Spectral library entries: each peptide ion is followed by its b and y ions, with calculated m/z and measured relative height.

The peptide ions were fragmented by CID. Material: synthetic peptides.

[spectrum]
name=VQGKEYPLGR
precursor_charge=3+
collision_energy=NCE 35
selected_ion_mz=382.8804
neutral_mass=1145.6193
mass/charge | RelativeIntensity | Annotation
116.574 | 1 | y2 2+
173.116 | 2 | y3 2+
175.119 | 7 | y1
207.129 | 1 | b4 2+
221.642 | 339 | y4 2+
228.134 | 201 | b2
232.140 | 98 | y2
271.650 | 10 | b5 2+
285.156 | 5 | b3
303.174 | 33 | y5 2+
345.224 | 172 | y3
353.182 | 213 | b6 2+
367.695 | 11 | y6 2+
401.708 | 33 | b7 2+
413.251 | 7 | b4
431.743 | 8 | y7 2+
442.277 | 368 | y4
460.253 | 999 | y8 2+
486.761 | 3 | b9 2+
524.283 | 477 | y9 2+
542.293 | 23 | b5
605.341 | 33 | y5
705.357 | 90 | b6
734.383 | 39 | y6
802.409 | 1 | b7

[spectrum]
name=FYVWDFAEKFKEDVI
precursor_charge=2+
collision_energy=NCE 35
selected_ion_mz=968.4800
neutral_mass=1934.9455
mass/charge | RelativeIntensity | Annotation
311.139 | 176 | b2
410.207 | 111 | b3
475.240 | 17 | y4
504.274 | 6 | y8 2+
593.782 | 32 | b9 2+
596.287 | 91 | b4
603.335 | 120 | y5
667.316 | 33 | b10 2+
670.840 | 27 | y11 2+
711.314 | 137 | b5
731.364 | 23 | b11 2+
750.403 | 134 | y6
763.880 | 216 | y12 2+
795.885 | 282 | b12 2+
813.414 | 238 | y13 2+
853.398 | 786 | b13 2+
858.382 | 126 | b6
878.498 | 216 | y7
902.933 | 999 | b14 2+
929.419 | 134 | b7
1007.541 | 139 | y8
1058.462 | 184 | b8
1078.578 | 170 | y9
1186.557 | 70 | b9
1225.646 | 224 | y10
1333.625 | 268 | b10
1340.673 | 178 | y11
1461.720 | 124 | b11
1526.753 | 116 | y12
1590.763 | 17 | b12
1625.821 | 32 | y13
1705.790 | 19 | b13

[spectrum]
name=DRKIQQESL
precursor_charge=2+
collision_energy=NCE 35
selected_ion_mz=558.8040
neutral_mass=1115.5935
mass/charge | RelativeIntensity | Annotation
219.134 | 65 | y2
257.161 | 73 | b4 2+
272.135 | 109 | b2
321.190 | 10 | b5 2+
348.177 | 31 | y3
385.219 | 180 | b6 2+
400.230 | 73 | b3
423.240 | 40 | y7 2+
449.741 | 448 | b7 2+
476.235 | 235 | y4
493.257 | 665 | b8 2+
501.291 | 999 | y8 2+
513.314 | 277 | b4
604.294 | 78 | y5
641.373 | 229 | b5
717.378 | 24 | y6
769.432 | 168 | b6
845.473 | 53 | y7
898.474 | 147 | b7
985.506 | 28 | b8

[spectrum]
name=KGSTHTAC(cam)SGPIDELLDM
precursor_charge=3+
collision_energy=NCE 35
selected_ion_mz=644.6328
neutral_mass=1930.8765
mass/charge | RelativeIntensity | Annotation
186.124 | 5 | b2
256.135 | 2 | b5 2+
265.085 | 120 | y2
273.156 | 1 | b3
306.659 | 2 | b6 2+
342.177 | 14 | b7 2+
374.203 | 3 | b4
378.169 | 40 | y3
422.193 | 10 | b8 2+
491.253 | 21 | y4
494.219 | 18 | b10 2+
511.262 | 10 | b5
542.746 | 12 | b11 2+
599.288 | 112 | b12 2+
620.296 | 24 | y5
656.801 | 37 | b13 2+
683.347 | 7 | b7
721.322 | 156 | b14 2+
735.323 | 38 | y6
777.865 | 441 | b15 2+
779.847 | 16 | y14 2+
830.371 | 6 | y15 2+
834.406 | 999 | b16 2+
843.378 | 10 | b8
848.407 | 18 | y7
873.887 | 7 | y16 2+
891.920 | 724 | b17 2+
902.398 | 33 | y17 2+
930.410 | 5 | b9
945.460 | 6 | y8
987.431 | 5 | b10
1002.481 | 4 | y9
1084.484 | 1 | b11
1089.513 | 4 | y10
1197.568 | 1 | b12
1249.544 | 1 | y11
1320.581 | 1 | y12

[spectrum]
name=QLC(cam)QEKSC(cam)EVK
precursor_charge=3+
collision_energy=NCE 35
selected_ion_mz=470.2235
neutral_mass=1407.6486
mass/charge | RelativeIntensity | Annotation
147.113 | 53 | y1
188.116 | 4 | y3 2+
242.150 | 49 | b2
246.181 | 161 | y2
268.131 | 17 | y4 2+
311.647 | 70 | y5 2+
375.694 | 301 | y6 2+
394.192 | 19 | b6 2+
402.181 | 68 | b3
437.708 | 67 | b7 2+
440.216 | 633 | y7 2+
504.245 | 999 | y8 2+
517.723 | 58 | b8 2+
530.239 | 52 | b4
535.254 | 162 | y4
582.245 | 132 | b9 2+
584.260 | 945 | y9 2+
622.286 | 360 | y5
631.779 | 180 | b10 2+
640.802 | 175 | y10 2+
659.282 | 20 | b5
750.381 | 8 | y6
787.377 | 7 | b6
874.409 | 1 | b7
879.424 | 9 | y7

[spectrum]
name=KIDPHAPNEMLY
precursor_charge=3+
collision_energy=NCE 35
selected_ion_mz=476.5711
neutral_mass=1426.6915
mass/charge | RelativeIntensity | Annotation
179.110 | 1 | b3 2+
182.081 | 549 | y1
242.186 | 1 | b2
295.165 | 117 | y2
296.166 | 17 | b5 2+
331.685 | 2 | b6 2+
357.213 | 124 | b3
380.211 | 1 | b7 2+
426.206 | 14 | y3
437.233 | 9 | b8 2+
487.724 | 1 | y8 2+
555.248 | 3 | y4
591.325 | 4 | b5
593.763 | 3 | y10 2+
623.816 | 999 | b11 2+
662.362 | 3 | b6
669.291 | 1 | y5
759.415 | 1 | b7
766.344 | 1 | y6
837.381 | 1 | y7
873.458 | 1 | b8
1002.500 | 1 | b9
1133.541 | 1 | b10

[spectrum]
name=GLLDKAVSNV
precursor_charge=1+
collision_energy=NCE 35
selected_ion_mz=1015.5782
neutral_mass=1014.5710
mass/charge | RelativeIntensity | Annotation
284.197 | 3 | b3
319.161 | 4 | y3
399.224 | 73 | b4
418.230 | 4 | y4
489.267 | 5 | y5
527.319 | 196 | b5
598.356 | 479 | b6
617.362 | 139 | y6
697.424 | 999 | b7
732.389 | 106 | y7
784.456 | 381 | b8
845.473 | 90 | y8
898.499 | 271 | b9
958.557 | 3 | y9

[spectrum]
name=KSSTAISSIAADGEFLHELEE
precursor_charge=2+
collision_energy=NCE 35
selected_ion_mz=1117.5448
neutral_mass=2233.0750
mass/charge | RelativeIntensity | Annotation
390.187 | 8 | y3
404.214 | 12 | b4
475.251 | 30 | b5
509.282 | 46 | b11 2+
519.230 | 17 | y4
588.335 | 185 | b6
595.307 | 7 | b13 2+
609.270 | 5 | y10 2+
656.289 | 292 | y5
675.367 | 90 | b7
680.307 | 5 | y12 2+
733.362 | 12 | b15 2+
736.849 | 3 | y13 2+
762.399 | 58 | b8
769.373 | 117 | y6
780.365 | 8 | y14 2+
858.434 | 254 | b17 2+
875.483 | 332 | b9
880.423 | 13 | y16 2+
916.441 | 180 | y7
922.955 | 746 | b18 2+
946.520 | 245 | b10
966.465 | 37 | y18 2+
979.497 | 639 | b19 2+
1009.981 | 11 | y19 2+
1017.557 | 224 | b11
1044.018 | 999 | b20 2+
1045.484 | 270 | y8
1053.497 | 67 | y20 2+
1102.505 | 504 | y9
1132.584 | 405 | b12
1189.606 | 25 | b13
1217.532 | 245 | y10
1288.569 | 310 | y11
1318.649 | 169 | b14
1359.606 | 539 | y12
1465.717 | 118 | b15
1472.690 | 101 | y13
1559.722 | 164 | y14
1578.801 | 302 | b16
1646.754 | 311 | y15
1715.860 | 62 | b17
1759.839 | 75 | y16
1830.876 | 45 | y17
1844.902 | 10 | b18
1931.923 | 14 | y18
1957.987 | 1 | b19